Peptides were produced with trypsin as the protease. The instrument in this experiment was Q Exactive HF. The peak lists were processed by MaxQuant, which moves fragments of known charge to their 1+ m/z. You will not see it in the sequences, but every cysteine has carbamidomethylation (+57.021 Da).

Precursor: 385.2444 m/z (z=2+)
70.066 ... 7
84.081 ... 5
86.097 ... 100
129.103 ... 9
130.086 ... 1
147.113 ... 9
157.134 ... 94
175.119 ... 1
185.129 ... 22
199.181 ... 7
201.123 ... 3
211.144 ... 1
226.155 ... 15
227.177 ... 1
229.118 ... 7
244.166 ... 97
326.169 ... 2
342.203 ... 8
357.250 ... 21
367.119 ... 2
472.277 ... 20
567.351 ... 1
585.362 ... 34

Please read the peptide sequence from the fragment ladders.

The precursor, m/z 385.2444 with charge state 2+, has neutral mass 768.474 Da.

y ladder from the C-terminus, baseline water + proton = 19.018:
y1 147.113: +128.095 = K
y2 244.166: +97.053 = P
y3 357.250: +113.084 = L/I
y4 472.277: +115.027 = D
y5 585.362: +113.085 = L/I
MH+ - last y ion: 184.12 = a gap that fits A + L/I (order open)

From these steps alone: [184.12]LDLPK. Leu and Ile weigh the same, so both are written L.

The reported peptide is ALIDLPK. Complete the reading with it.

The gap of 184.12 is AL, calculated 184.121.
Whole peptide: calculated 768.475 Da, measured 768.474.

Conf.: 99%
What each peak is:
  86.097 immonium L/I
  244.166 y2
  157.134 a2
  585.362 y5
  185.129 b2
  357.250 y3
  472.277 y4
  226.155 y2-H2O
  147.113 y1
  129.103 y1-H2O
  342.203 internal-LID
  199.181 internal-LI-CO
  229.118 internal-ID
  70.066 immonium P
  84.081 immonium K-NH3
  201.123 internal-ID-CO
  326.169 internal-DLP
  227.177 internal-LI
  130.086 y1-NH3
  211.144 internal-LP
  567.351 y5-H2O